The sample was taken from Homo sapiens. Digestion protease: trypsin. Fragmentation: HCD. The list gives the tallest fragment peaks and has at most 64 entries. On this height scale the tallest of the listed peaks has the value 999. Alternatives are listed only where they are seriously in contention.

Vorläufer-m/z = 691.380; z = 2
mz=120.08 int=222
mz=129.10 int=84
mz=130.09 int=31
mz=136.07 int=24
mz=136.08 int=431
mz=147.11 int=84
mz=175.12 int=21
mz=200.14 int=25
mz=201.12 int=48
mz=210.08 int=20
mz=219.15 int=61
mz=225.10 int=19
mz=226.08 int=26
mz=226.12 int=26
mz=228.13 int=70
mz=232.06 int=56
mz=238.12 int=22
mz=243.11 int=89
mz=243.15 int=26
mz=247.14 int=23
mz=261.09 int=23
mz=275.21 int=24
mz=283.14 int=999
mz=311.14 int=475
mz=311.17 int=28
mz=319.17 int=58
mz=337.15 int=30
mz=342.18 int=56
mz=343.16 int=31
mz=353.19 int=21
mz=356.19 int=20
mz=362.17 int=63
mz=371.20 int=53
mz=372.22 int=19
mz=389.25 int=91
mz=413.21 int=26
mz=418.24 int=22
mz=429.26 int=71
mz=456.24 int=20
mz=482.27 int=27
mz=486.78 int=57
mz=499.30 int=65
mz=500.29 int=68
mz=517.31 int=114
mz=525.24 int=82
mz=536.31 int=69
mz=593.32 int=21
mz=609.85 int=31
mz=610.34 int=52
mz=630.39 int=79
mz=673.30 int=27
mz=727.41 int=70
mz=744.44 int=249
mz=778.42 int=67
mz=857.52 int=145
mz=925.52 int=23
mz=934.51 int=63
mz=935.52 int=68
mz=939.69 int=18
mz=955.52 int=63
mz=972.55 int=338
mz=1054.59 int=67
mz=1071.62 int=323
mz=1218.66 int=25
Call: YFVDINIQNKK - very strong
Formula: C64H100N16O18 | Calculated monoisotopic mass: 1380.7402 Da | Bonds covered: 10 of 10 | Order not shown by the fragments: none
Interpreted peaks: 283.14 a2; 311.14 b2; 136.08 Imm-Y; 972.55 y8; 1071.62 y9; 744.44 y6; 120.08 Imm-F; 857.52 y7; 517.31 y4; 389.25 y3; 243.11 int QN; 147.11 y1; 129.10 y1-H2O; 525.24 b4; 630.39 y5; 429.26 y7++; 228.13 int IN; 727.41 y6-NH3; 536.31 y9++; 500.29 y4-NH3; 1054.59 y9-NH3; 499.30 y4-H2O; 362.17 int FVD; 955.52 y8-NH3; 219.15 int FV-CO; 486.78 y8++; 371.20 int QNK; 609.85 y10++; 343.16 int DIN; 130.09 y1-NH3; 243.15 int NK; 200.14 int IN-CO; 275.21 y2; 247.14 int FV; 356.19 int NIQ; 456.24 int DINI; 372.22 y3-NH3